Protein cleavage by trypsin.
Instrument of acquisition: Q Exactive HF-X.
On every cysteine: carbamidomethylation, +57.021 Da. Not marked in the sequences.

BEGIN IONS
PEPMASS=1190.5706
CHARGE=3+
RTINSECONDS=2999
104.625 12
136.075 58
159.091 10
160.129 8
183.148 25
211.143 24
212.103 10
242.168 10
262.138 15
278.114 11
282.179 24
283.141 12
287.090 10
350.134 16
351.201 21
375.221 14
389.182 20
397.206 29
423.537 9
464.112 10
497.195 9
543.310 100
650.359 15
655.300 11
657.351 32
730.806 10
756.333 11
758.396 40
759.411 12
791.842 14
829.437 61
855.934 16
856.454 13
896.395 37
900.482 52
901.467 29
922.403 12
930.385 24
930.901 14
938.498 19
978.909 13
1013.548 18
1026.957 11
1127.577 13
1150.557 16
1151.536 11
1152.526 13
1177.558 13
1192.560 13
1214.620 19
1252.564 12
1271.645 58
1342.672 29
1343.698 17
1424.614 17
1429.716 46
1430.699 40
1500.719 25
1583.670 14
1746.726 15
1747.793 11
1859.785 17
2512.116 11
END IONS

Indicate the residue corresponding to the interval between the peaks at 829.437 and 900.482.
Observed 71.045, residue mass 71.037, matched to alanine (A).

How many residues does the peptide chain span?
35 residues long.

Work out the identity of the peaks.
y2 +DK = 262.138, y3 +L = 375.221, y5 +PA = 543.310, y6 +N = 657.351, y7 +T = 758.396, y8 +A = 829.437, y9 +A = 900.482, y10 +L = 1013.548, y11 +N = 1127.577, y12 +S = 1214.620, y13 +G = 1271.645, y14 +A = 1342.672, y15 +S = 1429.716, y18^2 +PLA = 855.934, b3 +ADY = 350.134, b4 +F = 497.195, b7 +WGR = 896.395, b10 +PSA = 1151.536, b11 +T = 1252.564, b12^2 +G = 655.300, b13 +D = 1424.614, b14^2 +S = 756.333, b15^2 +A = 791.842, b17 +YN = 1859.785, b17^2 = 930.385, b18^2 +P = 978.909, y24-H2O^2 = 1150.557, b19-NH3^2 = 1026.957, int(PL-CO) = 183.148, int(PL) = 211.143, int(NP) = 212.103, int(YN) = 278.114, int(PLA) = 282.179, int(PALD) = 397.206, immonium Y = 136.075, immonium W = 159.091

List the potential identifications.
ADYFWGRPSATGDSAYNPLASAGSNLAATNPALDK - 99%

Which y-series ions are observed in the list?
y2, y3, y5, y6, y7, y8, y9, y10, y11, y12, y13, y14, y15 and y18.

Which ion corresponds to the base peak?
The peak at m/z 543.310 is assigned to y5, which represents the last 5 residues (PALDK), charge 1+.

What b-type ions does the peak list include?
b3, b4, b7, b10, b11, b12, b13, b14, b15, b17 and b18.

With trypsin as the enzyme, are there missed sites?
None present.